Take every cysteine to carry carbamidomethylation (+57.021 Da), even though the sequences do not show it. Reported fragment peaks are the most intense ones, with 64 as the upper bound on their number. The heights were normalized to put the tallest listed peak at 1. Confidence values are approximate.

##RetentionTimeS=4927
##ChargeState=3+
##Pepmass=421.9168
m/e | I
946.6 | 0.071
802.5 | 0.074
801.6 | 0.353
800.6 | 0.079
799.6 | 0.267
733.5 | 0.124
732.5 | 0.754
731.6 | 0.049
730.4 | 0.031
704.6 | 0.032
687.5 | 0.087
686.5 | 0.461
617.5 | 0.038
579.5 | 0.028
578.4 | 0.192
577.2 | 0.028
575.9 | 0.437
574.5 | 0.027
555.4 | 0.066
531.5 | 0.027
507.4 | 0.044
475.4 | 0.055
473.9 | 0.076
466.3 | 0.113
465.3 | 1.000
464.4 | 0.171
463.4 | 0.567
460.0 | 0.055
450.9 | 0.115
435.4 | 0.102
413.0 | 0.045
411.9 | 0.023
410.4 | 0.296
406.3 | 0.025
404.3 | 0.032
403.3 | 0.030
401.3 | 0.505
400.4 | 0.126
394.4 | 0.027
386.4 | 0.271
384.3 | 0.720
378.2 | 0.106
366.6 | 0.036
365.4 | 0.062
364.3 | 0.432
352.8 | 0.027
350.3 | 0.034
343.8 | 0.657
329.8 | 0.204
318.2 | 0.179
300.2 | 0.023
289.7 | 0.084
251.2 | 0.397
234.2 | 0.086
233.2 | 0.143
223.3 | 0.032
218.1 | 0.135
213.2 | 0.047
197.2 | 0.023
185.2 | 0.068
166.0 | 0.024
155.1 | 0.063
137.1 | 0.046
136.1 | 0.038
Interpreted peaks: 318.2 [y2], 465.3 [y3], 578.4 [y4], 289.7 [y4++], 386.4 [b3], 251.2 [b4++], 686.5 [b5], 343.8 [b5++], 799.6 [b6], 400.4 [b6++], 946.6 [b7], 473.9 [b7++], 300.2 [y2-H2O], 233.2 [y3++ or b2-NH3], 136.1 [imm Y], 466.3 [y3 isotope], 579.5 [y4 isotope], 687.5 [b5 isotope], 800.6 [b6 isotope]
Assignment: K[+8.0142]LK[+8.0142]NWLM[+15.9949]YK[+8.0142] (40%); K[+8.0142]LK[+8.0142]NWM[+15.9949]LYK[+8.0142] (35%); something unlisted (25%)

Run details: The sample was obtained from Staphylococcus aureus subsp. aureus str. Newman. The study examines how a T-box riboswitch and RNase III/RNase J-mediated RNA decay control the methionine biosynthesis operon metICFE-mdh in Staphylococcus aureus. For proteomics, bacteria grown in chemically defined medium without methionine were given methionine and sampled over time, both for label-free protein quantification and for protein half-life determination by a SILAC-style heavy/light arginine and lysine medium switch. Proteins were subjected to digestion with trypsin. MS/MS fragmentation: CID. MS2 resolution: low (0.5 m/z tolerance).